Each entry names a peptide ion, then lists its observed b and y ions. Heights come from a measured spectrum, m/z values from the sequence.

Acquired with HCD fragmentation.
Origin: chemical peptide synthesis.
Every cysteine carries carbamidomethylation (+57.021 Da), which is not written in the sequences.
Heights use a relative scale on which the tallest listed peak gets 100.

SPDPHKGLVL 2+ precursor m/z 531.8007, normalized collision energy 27
-----
132.1019; 10 <y1>
185.0921; 18 <b2>
231.1703; 22 <y2>
300.1190; 37 <b3>
333.7185; 2 <y6(2+)>
360.1772; 2 <b7(2+)>
382.2449; 27 <y7(2+)>
416.7192; 29 <b8(2+)>
439.7584; 10 <y8(2+)>
466.2534; 100 <b9(2+)>
488.2847; 24 <y9(2+)>
529.3708; 8 <y5>
534.2307; 4 <b5>
662.3256; 4 <b6>
666.4297; 7 <y6>
719.3471; 3 <b7>
763.4825; 47 <y7>
832.4312; 32 <b8>
878.5094; 14 <y8>
931.4996; 11 <b9>
-----

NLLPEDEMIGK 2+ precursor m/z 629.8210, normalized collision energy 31
-----
147.1128; 2 <y1>
204.1343; 4 <y2>
228.1343; 41 <b2>
317.2183; 4 <y3>
341.2183; 35 <b3>
448.2588; 5 <y4>
459.7155; 24 <y8(2+)>
516.2575; 6 <y9(2+)>
577.3014; 5 <y5>
692.3284; 6 <y6>
821.3710; 4 <y7>
918.4237; 100 <y8>
1031.5078; 18 <y9>
-----

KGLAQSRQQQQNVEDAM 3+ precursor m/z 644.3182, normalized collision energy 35
-----
150.0583; 100 <y1>
186.1237; 12 <b2>
221.0954; 28 <y2>
299.2078; 7 <b3>
336.1224; 3 <y3>
370.2449; 7 <b4>
371.2219; 3 <b7(2+)>
435.2512; 3 <b8(2+)>
465.1650; 1 <y4>
498.3035; 3 <b5>
499.2805; 16 <b9(2+)>
563.3098; 28 <b10(2+)>
627.3391; 33 <b11(2+)>
684.3605; 78 <b12(2+)>
733.8948; 29 <b13(2+)>
741.4366; 3 <b7>
798.4161; 12 <b14(2+)>
855.9295; 43 <b15(2+)>
891.4481; 5 <b16(2+)>
997.5538; 4 <b9>
1125.6123; 3 <b10>
1253.6709; 2 <b11>
-----

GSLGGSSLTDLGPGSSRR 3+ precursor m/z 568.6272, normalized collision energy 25
-----
145.0608; 2 <b2>
175.1190; 1 <y1>
258.1448; 2 <b3>
315.1663; 3 <b4>
330.1828; 1 <y6(2+)>
358.6935; 1 <y7(2+)>
372.1878; 1 <b5>
415.2356; 4 <y8(2+)>
472.7491; 1 <y9(2+)>
523.2729; 4 <y10(2+)>
562.3056; 1 <y5>
579.8149; 4 <y11(2+)>
623.3309; 10 <y12(2+)>
666.8469; 9 <y13(2+)>
695.3577; 25 <y14(2+)>
716.3798; 1 <y7>
723.8684; 100 <y15(2+)>
760.3835; 1 <b9>
765.3813; 1 <b17(2+)>
780.4105; 11 <y16(2+)>
829.4639; 1 <y8>
-----

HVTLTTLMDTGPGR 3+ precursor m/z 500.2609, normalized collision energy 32
-----
165.1002; 2 <y3(2+)>
175.1190; 15 <y1>
237.1346; 24 <b2>
244.1348; 3 <y5(2+)>
329.1932; 18 <y3>
338.1823; 10 <b3>
367.1685; 4 <y7(2+)>
386.2146; 49 <y4>
451.2664; 7 <b4>
487.2623; 78 <y5>
552.3140; 7 <b5>
557.2841; 3 <b10(2+)>
602.2892; 100 <y6>
653.3617; 37 <b6>
733.3298; 61 <y7>
766.4457; 28 <b7>
846.4138; 10 <y8>
897.4863; 3 <b8>
-----

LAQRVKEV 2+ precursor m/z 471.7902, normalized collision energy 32
-----
118.0863; 13 <y1>
185.1284; 27 <b2>
247.1288; 5 <y2>
313.1870; 2 <b3>
348.7294; 11 <b6(2+)>
375.2238; 11 <y3>
379.7296; 11 <y6(2+)>
413.2507; 100 <b7(2+)>
415.2481; 30 <y7(2+)>
469.2881; 25 <b4>
474.2922; 4 <y4>
568.3566; 22 <b5>
630.3933; 17 <y5>
696.4515; 88 <b6>
758.4519; 71 <y6>
825.4941; 17 <b7>
829.4890; 85 <y7>
-----

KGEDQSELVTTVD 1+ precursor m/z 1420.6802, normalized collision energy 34
-----
233.1132; 2 <y2>
315.1663; 12 <b3>
430.1932; 25 <b4>
435.2086; 1 <y4>
558.2518; 18 <b5>
645.2839; 21 <b6>
774.3264; 55 <b7>
887.4105; 87 <b8>
986.4789; 100 <b9>
1087.5266; 29 <b10>
1188.5742; 16 <b11>
1287.6427; 14 <b12>
-----